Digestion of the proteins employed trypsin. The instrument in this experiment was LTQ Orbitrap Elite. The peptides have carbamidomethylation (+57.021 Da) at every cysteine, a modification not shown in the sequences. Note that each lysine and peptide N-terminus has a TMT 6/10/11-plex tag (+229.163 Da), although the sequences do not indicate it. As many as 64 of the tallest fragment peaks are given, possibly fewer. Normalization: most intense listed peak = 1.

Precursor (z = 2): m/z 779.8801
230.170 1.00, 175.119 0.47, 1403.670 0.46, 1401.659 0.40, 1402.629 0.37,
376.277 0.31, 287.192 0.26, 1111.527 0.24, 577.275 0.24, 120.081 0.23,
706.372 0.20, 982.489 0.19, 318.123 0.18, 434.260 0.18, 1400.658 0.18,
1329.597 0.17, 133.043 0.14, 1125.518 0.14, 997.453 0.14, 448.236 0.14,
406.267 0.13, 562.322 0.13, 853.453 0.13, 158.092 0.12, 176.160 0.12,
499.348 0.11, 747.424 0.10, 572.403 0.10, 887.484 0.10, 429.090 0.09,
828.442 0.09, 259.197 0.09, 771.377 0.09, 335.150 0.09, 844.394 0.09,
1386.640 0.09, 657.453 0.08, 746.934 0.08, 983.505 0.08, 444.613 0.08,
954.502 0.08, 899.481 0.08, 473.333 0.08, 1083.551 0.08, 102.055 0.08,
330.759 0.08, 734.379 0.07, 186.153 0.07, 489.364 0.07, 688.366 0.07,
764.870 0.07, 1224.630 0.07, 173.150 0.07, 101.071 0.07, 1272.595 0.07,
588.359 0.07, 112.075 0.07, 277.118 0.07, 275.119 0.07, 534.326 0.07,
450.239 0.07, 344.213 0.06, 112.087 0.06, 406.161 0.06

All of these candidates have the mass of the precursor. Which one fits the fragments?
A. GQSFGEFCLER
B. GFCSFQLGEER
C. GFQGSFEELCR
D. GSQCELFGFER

C, namely GFQGSFEELCR. Counting the matched b and y ions gives 5 for A, 4 for B, 14 for C and 2 for D.

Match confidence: very strong, 99%
Assigned peaks: [(101.07, "imm. Q"), (102.06, "imm. E"), (112.09, "imm. R-NH3"), (120.08, "imm. F"), (133.04, "imm. C(cam)"), (158.09, "y1-NH3"), (175.12, "y1"), (230.17, "cleaved tag"), (259.20, "a1"), (287.19, "b1"), (318.12, "y2-NH3"), (335.15, "y2"), (406.16, "FEE internal"), (406.27, "a2"), (434.26, "b2"), (448.24, "y3"), (534.33, "a3"), (562.32, "b3"), (577.28, "y4"), (688.37, "b5-H2O"), (706.37, "b5"), (771.38, "precursor-NH3^2"), (853.45, "b6"), (982.49, "b7"), (997.45, "y8"), (1111.53, "b8"), (1125.52, "y9"), (1224.63, "b9")]